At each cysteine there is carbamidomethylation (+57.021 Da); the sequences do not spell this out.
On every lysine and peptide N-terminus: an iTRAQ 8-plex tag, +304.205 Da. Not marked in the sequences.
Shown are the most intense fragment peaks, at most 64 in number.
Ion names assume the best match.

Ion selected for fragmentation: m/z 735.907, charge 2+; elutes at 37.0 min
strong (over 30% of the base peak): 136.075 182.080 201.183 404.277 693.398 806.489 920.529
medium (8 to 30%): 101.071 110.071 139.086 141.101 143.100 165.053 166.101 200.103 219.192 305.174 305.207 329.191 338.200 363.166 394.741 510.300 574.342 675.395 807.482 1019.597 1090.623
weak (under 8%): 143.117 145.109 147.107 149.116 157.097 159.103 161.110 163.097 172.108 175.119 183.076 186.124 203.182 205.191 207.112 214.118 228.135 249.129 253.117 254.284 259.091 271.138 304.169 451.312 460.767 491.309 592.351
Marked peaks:
y1 +Y 182.080
y2 +A 253.117
b1 +V 404.277
b2 +S 491.309
b3 +T 592.351
b4 +T 693.398
b5 +L 806.489
b6 +N 920.529
b7 +V 1019.597
b8 +A 1090.623
y3-H2O 363.166
b3-H2O 574.342
b4-H2O 675.395
int(AQ-CO) 172.108
int(NV-CO) 186.124
int(AQ) 200.103
int(NV) 214.118
int(LN) 228.135
int(AQA) 271.138
immonium Q 101.071
immonium Y 136.075
Top hit: VSTTLNVAQAY (0.99)
Mods: only the fixed ones
Chemical formula: C58[13C]7H107N16[15N]O21
Calculated monoisotopic mass: 1469.8033 Da
Share of listed intensity explained: 58%
Neutral mass: 1469.799 Da
Specificity: one end was not made by the enzyme

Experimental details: Proteolysis: trypsin. Acquired on Q Exactive.